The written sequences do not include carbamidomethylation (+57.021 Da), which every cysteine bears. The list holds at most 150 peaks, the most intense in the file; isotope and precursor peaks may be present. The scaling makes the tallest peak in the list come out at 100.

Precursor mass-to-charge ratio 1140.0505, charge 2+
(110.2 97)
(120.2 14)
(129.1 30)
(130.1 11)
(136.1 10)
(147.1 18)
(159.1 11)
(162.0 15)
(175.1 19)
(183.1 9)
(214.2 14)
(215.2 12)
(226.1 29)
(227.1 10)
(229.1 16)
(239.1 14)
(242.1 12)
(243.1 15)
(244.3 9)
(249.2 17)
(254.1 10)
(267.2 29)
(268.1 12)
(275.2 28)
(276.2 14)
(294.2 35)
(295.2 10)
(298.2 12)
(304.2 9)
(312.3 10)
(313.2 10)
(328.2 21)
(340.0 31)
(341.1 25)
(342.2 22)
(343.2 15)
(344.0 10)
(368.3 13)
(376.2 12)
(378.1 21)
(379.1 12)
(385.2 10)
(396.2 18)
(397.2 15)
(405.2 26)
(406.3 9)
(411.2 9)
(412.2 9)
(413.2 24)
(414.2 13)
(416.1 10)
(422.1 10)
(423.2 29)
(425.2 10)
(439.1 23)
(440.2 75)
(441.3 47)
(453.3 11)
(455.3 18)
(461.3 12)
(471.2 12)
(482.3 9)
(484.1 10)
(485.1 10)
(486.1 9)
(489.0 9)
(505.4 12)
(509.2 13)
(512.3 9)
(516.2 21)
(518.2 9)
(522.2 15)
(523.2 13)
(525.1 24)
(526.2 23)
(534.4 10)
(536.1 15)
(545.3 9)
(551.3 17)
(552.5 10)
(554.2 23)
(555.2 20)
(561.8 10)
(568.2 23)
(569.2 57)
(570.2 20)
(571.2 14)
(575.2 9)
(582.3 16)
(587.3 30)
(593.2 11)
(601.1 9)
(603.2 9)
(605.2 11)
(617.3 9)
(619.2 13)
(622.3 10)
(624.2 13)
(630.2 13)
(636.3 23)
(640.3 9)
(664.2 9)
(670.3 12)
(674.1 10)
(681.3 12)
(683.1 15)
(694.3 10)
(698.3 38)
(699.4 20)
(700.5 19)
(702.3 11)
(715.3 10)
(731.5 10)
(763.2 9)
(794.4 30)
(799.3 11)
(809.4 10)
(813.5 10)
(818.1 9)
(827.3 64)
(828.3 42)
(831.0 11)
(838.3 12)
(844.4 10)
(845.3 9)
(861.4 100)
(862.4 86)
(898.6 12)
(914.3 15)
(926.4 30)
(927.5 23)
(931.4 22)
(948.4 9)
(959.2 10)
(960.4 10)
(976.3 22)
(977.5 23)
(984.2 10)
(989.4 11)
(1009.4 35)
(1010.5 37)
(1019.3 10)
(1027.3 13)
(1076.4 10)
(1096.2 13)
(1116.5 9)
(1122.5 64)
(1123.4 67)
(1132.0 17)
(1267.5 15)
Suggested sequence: [+26.0157]-LYHEEEVTLYDPQNVEFK [85%]
Modifications: an acetaldehyde adduct on the N-terminus | Calculated monoisotopic mass: 2278.0794 Da | Mass error: +3.1 ppm | Share of listed intensity explained: 33% | Cleavages seen: 11 of 17 | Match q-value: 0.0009 | Neutral mass: 2278.086 Da | Residues the ladder does not order: L1-H3, T8-D11, P12-Q13
Marked peaks: 110.2 immonium H | 129.1 y1-H2O | 136.1 immonium Y | 147.1 y1 | 275.2 a2 | 294.2 y2 | 422.1 b3-H2O | 423.2 y3 | 440.2 b3 | 522.2 y4 | 551.3 b4-H2O | 569.2 b4 | 570.2 b4 isotope | 619.2 y5-NH3 | 636.3 y5 | 670.3 a5 | 698.3 b5 | 699.4 b5 isotope | 799.3 a6 | 827.3 b6 | 828.3 b6 isotope | 844.4 y7-NH3 | 861.4 y7 | 926.4 b7 | 927.5 b7 isotope | 1009.4 b8-H2O | 1122.5 b9-H2O or y9-NH3

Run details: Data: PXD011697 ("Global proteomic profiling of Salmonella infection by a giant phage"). Derived from Salmonella phage SPN3US. Sample conditions: material: cells; medium: M9CA medium with glucose. The sample was digested using trypsin. Measured on Orbitrap Fusion Lumos. Fragment m/z values are accurate only to about 0.5.